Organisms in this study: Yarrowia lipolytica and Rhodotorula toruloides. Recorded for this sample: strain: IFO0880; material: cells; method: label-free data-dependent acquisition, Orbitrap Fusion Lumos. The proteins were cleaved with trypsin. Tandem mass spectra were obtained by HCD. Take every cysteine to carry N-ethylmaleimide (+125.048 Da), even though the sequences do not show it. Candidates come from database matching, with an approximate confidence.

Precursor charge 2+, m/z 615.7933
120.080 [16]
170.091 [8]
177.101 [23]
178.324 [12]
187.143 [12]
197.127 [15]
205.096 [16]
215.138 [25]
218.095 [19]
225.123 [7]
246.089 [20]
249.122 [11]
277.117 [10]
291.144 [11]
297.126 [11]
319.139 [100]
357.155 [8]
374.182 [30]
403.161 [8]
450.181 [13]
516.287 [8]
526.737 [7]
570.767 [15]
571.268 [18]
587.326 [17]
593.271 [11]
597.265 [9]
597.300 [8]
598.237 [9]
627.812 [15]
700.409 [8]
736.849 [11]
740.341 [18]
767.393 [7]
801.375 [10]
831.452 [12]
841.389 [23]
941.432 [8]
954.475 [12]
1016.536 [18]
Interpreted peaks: 593.271 (y5+), 740.341 (y6+ +F), 841.389 (y7+ +T), 954.475 (y8+ +L), 277.117 (b2+ +EF), 249.122 (a2+), 120.080 (immonium F)
Candidates: {"EFLTFEMTGR": "90%"}
Monoisotopic mass: 1229.5751 Da; Intensity explained: 16%; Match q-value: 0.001; Species: Rhodotorula toruloides; Observed mass: 1229.572 Da; Stretches of unproven order: E1-F2, E6-R10